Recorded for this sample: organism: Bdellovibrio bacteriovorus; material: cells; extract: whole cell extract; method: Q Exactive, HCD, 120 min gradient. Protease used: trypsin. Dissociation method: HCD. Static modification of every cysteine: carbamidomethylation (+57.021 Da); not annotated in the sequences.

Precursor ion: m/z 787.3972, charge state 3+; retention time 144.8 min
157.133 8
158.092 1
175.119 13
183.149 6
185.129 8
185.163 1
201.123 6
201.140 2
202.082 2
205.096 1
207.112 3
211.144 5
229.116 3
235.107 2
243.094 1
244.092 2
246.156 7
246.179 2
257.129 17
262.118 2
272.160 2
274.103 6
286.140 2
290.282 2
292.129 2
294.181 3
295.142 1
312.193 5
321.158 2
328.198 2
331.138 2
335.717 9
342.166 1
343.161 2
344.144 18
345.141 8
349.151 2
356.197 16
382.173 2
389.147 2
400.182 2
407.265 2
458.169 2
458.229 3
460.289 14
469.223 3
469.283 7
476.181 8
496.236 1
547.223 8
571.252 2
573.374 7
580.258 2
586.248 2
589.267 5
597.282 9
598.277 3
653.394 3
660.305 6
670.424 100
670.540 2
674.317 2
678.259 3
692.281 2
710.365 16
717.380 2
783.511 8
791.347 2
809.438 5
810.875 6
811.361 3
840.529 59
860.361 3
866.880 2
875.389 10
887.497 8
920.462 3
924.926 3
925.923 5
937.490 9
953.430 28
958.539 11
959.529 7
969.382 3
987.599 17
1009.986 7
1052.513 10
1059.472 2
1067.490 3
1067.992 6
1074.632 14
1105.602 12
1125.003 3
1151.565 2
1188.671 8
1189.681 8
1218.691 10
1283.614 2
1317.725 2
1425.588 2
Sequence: IASDAMAMSFFNSFGLPLTIAR - firm
PTMs: none; Calculated mass: 2359.1705 Da; Precursor error: -0.3 ppm; Bond coverage: 16 of 21; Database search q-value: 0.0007; From protein: Probable UDP-glucose 4-epimerase (Bd1678, Q6MMF5); Location: 152-173; Species: Bdellovibrio bacteriovorus; Observed mass: 2359.170 Da; Residues the ladder does not order: I1-A2, D4-A5, S9-F11, T19-I20
Fragment ions: 157.133 is a2+, 158.092 is y1-NH3+, 175.119 is y1+, 183.149 is int LP-CO, 185.129 is b2+, 202.082 is int NS, 205.096 is int FG, 207.112 is int SF-CO, 211.144 is int LP, 235.107 is int SF, 246.156 is y2+, 262.118 is int FN, 272.160 is b3+, 274.103 is int ASD, 292.129 is int SFG, 294.181 is int PLT-H2O, 295.142 is int FF, 312.193 is int PLT, 331.138 is int FNS-H2O, 335.717 is y6++, 345.141 is int ASDA, 349.151 is int FNS, 389.147 is int DAMA, 458.229 is b5+, 460.289 is y4+, 571.252 is b6-H2O+, 573.374 is y5+, 589.267 is b6+, 653.394 is y6-NH3+, 660.305 is b7+, 670.424 is y6+, 783.511 is y7+, 791.347 is b8+, 840.529 is y8+, 860.361 is b9-H2O+, 987.599 is y9+, 1074.632 is y10+, 1188.671 is y11+, 1189.681 is y11+ iso1, 1317.725 is y12-H2O+